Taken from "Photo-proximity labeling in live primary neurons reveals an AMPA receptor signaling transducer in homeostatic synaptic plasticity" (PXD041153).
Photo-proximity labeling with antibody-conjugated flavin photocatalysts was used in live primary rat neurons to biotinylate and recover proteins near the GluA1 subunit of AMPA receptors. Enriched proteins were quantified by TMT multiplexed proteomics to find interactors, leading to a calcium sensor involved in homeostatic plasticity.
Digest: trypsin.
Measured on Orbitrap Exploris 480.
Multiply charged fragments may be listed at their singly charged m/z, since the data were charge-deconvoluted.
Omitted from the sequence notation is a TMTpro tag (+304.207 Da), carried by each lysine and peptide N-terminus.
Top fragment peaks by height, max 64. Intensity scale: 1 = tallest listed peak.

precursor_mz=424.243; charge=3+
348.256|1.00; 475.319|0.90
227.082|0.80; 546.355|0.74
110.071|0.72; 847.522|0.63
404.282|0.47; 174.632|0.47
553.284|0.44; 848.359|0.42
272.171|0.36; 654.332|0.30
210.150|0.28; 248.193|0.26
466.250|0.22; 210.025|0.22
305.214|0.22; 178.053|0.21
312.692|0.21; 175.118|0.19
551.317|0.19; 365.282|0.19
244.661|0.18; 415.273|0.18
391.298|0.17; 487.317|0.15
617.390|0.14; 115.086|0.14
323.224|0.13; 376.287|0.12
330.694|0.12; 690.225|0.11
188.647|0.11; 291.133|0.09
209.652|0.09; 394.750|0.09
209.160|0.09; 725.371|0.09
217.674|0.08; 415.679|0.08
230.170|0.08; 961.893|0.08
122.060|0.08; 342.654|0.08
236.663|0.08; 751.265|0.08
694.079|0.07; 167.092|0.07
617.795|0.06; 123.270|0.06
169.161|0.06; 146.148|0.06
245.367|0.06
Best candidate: VAAATSGHPR (confidence 99%)
Modified residues: only the fixed ones
Theoretical neutral mass: 1269.7114 Da
Cleavages seen: 8 of 9
Neutral mass: 1269.707 Da
Cleavage: one end was not made by the enzyme
Peaks accounted for: b2 = 475.32, b3 = 546.36, imm(H) = 110.07, b1 = 404.28, y5 = 553.28, y2 = 272.17, y6 = 654.33, y4 = 466.25, cleaved tag = 305.21, y1 = 175.12, b4 = 617.39, a1 = 376.29, y7 = 725.37